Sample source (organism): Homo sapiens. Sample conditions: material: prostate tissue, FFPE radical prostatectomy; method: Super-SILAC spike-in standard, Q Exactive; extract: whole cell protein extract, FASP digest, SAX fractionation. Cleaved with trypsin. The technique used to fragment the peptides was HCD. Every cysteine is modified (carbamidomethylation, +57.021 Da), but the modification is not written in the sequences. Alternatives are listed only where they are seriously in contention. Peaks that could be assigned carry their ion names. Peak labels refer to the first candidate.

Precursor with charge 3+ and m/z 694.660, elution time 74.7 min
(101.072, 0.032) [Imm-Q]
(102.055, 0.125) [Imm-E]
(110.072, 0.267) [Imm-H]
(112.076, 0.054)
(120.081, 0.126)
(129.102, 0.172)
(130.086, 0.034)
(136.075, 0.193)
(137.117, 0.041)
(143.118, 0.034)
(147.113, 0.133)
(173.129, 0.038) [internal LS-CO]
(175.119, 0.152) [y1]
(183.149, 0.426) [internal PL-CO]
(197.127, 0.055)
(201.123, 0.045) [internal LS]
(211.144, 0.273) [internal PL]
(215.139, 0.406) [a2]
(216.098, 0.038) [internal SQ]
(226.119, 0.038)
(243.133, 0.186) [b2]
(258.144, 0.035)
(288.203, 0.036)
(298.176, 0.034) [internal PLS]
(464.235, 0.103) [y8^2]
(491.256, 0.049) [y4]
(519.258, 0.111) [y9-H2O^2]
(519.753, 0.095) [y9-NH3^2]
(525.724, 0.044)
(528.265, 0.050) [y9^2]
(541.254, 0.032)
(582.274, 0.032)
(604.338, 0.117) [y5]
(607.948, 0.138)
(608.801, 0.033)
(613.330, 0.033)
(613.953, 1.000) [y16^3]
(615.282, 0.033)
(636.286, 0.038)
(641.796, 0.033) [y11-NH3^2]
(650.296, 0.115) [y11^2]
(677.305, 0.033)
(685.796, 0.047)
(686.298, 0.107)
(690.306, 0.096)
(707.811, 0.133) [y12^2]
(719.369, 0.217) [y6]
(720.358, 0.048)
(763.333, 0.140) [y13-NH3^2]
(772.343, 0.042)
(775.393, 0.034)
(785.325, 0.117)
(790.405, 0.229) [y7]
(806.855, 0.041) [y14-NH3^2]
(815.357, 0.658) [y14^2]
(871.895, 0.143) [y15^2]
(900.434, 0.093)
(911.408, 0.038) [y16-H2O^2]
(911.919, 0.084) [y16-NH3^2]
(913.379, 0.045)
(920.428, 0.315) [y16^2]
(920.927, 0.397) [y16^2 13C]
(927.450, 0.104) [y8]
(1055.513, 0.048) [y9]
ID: LEPLSQDEDQHADLTQSR
Conf.: 0.99
Theoretical neutral mass: 2080.9661 Da
Matched intensity: 76%
Bonds covered: 12 of 17
Protein match: Deoxyhypusine synthase (DHPS, P49366)
Location: 74-91
Taxon: Homo sapiens
Precursor neutral mass: 2080.958 Da